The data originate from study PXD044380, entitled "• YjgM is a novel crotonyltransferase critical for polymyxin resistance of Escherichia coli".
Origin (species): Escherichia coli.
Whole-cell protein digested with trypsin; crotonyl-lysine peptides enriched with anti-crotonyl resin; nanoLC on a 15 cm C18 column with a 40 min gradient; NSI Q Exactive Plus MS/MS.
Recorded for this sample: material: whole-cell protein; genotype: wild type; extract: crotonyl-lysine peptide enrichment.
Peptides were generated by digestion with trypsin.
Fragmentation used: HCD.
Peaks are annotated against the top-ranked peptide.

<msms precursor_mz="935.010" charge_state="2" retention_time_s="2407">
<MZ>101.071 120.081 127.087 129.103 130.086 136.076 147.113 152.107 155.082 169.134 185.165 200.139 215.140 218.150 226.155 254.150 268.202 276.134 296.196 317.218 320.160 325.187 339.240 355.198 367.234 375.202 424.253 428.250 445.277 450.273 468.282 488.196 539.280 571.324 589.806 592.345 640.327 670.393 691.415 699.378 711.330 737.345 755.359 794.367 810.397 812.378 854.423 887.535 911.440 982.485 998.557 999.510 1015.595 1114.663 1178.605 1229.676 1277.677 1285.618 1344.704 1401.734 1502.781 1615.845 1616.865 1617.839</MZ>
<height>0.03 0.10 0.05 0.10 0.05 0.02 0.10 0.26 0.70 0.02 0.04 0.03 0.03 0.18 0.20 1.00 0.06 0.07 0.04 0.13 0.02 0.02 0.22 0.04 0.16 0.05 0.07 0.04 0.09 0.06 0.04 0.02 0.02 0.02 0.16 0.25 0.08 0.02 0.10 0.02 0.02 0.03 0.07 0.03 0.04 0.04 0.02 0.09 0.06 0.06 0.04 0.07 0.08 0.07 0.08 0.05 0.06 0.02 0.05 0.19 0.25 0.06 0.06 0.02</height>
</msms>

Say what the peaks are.
147.113 = y1 +K | 218.150 = y2 +A | 317.218 = y3 +V | 445.277 = y4 +Q | 592.345 = y5 +F | 691.415 = y6 +V | 887.535 = y7 +K[+68.0262] | 1015.595 = y8 +Q | 1114.663 = y9 +V | 1344.704 = y11 +DD | 1401.734 = y12 +G | 1502.781 = y13 +T | 155.082 = b2 +PG | 254.150 = b3 +V | 367.234 = b4 +I | 468.282 = b5 +T | 640.327 = b7 +GD | 755.359 = b8 +D | 854.423 = b9 +V | 982.485 = b10 +Q | 1178.605 = b11 +K[+68.0262] | 589.806 = b11 2+ | 1277.677 = b12 +V | 129.103 = y1-H2O | 130.086 = y1-NH3 | 200.139 = y2-H2O | 428.250 = y4-NH3 | 998.557 = y8-NH3 | 450.273 = b5-H2O | 737.345 = b8-H2O | 127.087 = a2 | 226.155 = a3 | 339.240 = a4 | 215.140 = int. IT | 268.202 = int. K[+68.0262]V-CO | 276.134 = int. FQ | 296.196 = int. K[+68.0262]V | 325.187 = int. QK[+68.0262] | 375.202 = int. VFQ | 424.253 = int. VQK[+68.0262] | 539.280 = int. DVQK[+68.0262] | 571.324 = int. QK[+68.0262]VF | 101.071 = Q immonium | 120.081 = F immonium

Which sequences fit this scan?
PGVITGDDVQK[+68.0262]VFQVAK (strong, 90%)

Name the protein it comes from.
Fructose-bisphosphate aldolase class 2 (fbaA, P0AB72), residues 10 to 26.

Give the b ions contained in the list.
b2, b3, b4, b5, b7, b8, b9, b10, b11 and b12.

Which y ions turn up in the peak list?
y1, y2, y3, y4, y5, y6, y7, y8, y9, y11, y12 and y13.